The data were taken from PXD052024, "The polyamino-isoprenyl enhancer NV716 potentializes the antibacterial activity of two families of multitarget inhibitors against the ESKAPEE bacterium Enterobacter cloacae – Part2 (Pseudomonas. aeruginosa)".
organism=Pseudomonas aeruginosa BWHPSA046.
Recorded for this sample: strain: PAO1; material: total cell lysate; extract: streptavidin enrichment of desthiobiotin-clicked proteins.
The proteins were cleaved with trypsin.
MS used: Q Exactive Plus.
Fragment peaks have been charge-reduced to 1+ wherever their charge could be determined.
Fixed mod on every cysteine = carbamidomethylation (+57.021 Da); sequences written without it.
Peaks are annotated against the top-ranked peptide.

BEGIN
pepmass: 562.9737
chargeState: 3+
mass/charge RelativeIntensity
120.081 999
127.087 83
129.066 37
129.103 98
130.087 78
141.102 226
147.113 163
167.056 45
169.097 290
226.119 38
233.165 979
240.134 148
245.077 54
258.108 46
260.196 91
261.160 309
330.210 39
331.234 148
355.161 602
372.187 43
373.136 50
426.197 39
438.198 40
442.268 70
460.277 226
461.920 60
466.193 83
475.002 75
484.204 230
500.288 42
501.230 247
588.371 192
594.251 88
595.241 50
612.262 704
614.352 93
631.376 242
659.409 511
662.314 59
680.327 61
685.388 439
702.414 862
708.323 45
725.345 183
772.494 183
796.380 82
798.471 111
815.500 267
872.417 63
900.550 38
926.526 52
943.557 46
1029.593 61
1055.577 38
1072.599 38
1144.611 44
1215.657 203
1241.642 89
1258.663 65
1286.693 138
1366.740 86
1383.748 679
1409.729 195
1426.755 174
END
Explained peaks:
- 147.113: y1 +K
- 260.196: y2 +L
- 331.234: y3 +A
- 460.277: y4 +E
- 631.376: y5 +K[Carbamyl]
- 702.414: y6 +A
- 815.500: y7 +I
- 943.557: y8 +Q
- 1072.599: y9 +E
- 1258.663: y11 +AD
- 1426.755: y13 +PA
- 261.160: b2 +FL
- 500.288: b5 +PAA
- 872.417: b8 +DEQ
- 129.103: y1-H2O
- 130.087: y1-NH3
- 442.268: y4-H2O
- 614.352: y5-NH3
- 685.388: y6-NH3
- 798.471: y7-NH3
- 926.526: y8-NH3
- 1055.577: y9-NH3
- 1241.642: y11-NH3
- 233.165: a2
- 141.102: int. PA-CO
- 169.097: int. PA
- 240.134: int. PAA
- 245.077: int. DE
- 258.108: int. EQ
- 355.161: int. PAAD
- 372.187: int. AK[Carbamyl]E
- 373.136: int. DEQ
- 484.204: int. PAADE
- 612.262: int. PAADEQ
- 120.081: imm F
Assignment: FLPAADEQIAK[Carbamyl]EALK (prob. 90%)
PTMs: carbamylation on K11
Chemical formula: C76H123N19O24
Error: +0.3 ppm
Explained intensity: 69%
Bonds covered: 12 of 14
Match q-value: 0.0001
Protein: Dihydrolipoyl dehydrogenase (lpdG, Q9I3D1)
Protein positions: 216-230
Taxon: Pseudomonas aeruginosa
Neutral mass: 1685.899 Da
Residues the ladder does not order: F1-L2, P3-A4